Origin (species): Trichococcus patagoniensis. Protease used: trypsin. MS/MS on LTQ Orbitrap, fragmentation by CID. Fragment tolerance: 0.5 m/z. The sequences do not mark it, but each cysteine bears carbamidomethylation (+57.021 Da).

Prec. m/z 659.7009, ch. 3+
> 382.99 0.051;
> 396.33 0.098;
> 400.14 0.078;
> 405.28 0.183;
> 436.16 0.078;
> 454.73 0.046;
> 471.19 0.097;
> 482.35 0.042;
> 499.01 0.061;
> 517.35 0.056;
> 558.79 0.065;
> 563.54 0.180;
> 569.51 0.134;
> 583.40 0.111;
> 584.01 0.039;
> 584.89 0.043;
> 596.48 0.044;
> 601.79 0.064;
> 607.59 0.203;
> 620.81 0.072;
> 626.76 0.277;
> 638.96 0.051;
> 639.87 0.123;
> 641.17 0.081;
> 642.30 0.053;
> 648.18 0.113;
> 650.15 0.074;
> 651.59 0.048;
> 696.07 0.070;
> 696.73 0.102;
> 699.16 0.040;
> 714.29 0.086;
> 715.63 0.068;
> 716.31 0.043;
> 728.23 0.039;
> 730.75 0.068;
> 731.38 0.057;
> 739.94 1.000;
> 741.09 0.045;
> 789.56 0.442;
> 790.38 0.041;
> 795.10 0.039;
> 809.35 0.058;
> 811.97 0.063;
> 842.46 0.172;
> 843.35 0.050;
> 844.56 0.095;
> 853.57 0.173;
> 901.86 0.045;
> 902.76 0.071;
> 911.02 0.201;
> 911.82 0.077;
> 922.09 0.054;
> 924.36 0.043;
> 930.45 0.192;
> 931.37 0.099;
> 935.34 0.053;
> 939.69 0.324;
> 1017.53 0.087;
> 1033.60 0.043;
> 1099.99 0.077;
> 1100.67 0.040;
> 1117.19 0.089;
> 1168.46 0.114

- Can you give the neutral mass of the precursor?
  Applying (m/z − 1.00728) × 3 yields 1976.081 Da.

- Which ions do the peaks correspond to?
  y3 = 436.16; y7 = 809.35; y7 2+ = 405.28; y8 = 924.36; y10 2+ = 583.40; y11 2+ = 639.87; y12 2+ = 696.73; y13 2+ = 739.94; y14 2+ = 789.56; y15 2+ = 853.57; y15 3+ = 569.51; y16 2+ = 911.02; y17 2+ = 939.69; y17 3+ = 626.76; b4 = 400.14; b11 = 1168.46; b11 2+ = 584.89; y15-H2O 2+ = 844.56; b9 2+ or a5 = 471.19

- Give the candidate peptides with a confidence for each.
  {"VGDQVSLLKLDGTSKNFR": "99%"}